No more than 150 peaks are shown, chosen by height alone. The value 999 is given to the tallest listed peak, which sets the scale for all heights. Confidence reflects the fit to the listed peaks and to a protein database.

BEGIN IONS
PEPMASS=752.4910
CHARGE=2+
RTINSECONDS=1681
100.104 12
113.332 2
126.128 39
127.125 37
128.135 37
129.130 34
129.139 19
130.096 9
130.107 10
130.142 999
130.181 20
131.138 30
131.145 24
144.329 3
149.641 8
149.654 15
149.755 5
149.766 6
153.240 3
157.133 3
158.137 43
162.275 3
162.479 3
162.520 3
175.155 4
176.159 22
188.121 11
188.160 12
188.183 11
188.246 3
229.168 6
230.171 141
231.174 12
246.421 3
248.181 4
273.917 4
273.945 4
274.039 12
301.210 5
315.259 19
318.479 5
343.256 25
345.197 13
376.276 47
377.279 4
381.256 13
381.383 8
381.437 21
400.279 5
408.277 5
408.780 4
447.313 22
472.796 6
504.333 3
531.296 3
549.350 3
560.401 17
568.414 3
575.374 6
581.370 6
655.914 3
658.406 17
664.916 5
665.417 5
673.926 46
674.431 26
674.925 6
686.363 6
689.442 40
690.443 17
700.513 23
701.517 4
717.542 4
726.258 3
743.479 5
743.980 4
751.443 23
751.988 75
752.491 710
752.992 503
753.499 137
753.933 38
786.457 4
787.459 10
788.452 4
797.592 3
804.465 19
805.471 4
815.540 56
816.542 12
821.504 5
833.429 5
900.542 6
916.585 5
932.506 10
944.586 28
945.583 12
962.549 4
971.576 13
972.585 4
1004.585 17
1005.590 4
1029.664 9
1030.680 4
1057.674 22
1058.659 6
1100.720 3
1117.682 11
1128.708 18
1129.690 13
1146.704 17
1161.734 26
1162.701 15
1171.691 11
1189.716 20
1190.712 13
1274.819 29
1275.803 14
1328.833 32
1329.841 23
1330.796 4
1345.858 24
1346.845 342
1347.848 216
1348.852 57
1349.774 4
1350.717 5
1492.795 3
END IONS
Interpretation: [TMT6plex]-IK[TMT6plex]DELAK[TMT6plex] [0.99]
Mods: a TMT 6/10/11-plex tag on the N-terminus, a TMT 6/10/11-plex tag on K2 and a TMT 6/10/11-plex tag on K7
Error: +2.2 ppm
Intensity explained: 67%
Bond coverage: 6 of 6
Protein match: Myosin-2 (MYH2, Q9UKX2)
Location: 865-871
Peaks accounted for: reporter ion at 126.128, reporter ion at 127.125, reporter ion at 128.135, reporter ion at 129.130, reporter ion at 129.139, reporter ion at 130.142, reporter ion at 131.138, reporter ion at 131.145, whole tag at 230.171, whole tag isotope at 231.174, a1 at 315.259, b1 at 343.256, y1 at 376.276, y1 isotope at 377.279, y2 at 447.313, b4++ at 472.796, y3 at 560.401, y6++ at 581.370, y4 at 689.442, y4 isotope at 690.443, b2 at 700.513, b2 isotope at 701.517, precursor-H2O++ at 743.479, precursor-H2O++ isotope at 743.980, precursor++ at 752.491, precursor++ isotope at 752.992, precursor++ 2nd isotope at 753.499, y5-H2O at 786.457, y5 at 804.465, y5 isotope at 805.471, b3 at 815.540, b3 isotope at 816.542, a4 at 916.585, b4 at 944.586, b4 isotope at 945.583, b5 at 1057.674, b6 at 1128.708, y6 at 1161.734

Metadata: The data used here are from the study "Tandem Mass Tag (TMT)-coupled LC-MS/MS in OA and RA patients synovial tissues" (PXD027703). This sample is of Homo sapiens origin. Conditions of this sample: run type: fraction series; material: synovial tissue; mixed groups: rheumatoid arthritis pools and osteoarthritis pools; extract: high pH reversed-phase peptide fraction. The peptides come from proteins digested with trypsin. Mass spectrometer Q Exactive, fragmentation HCD.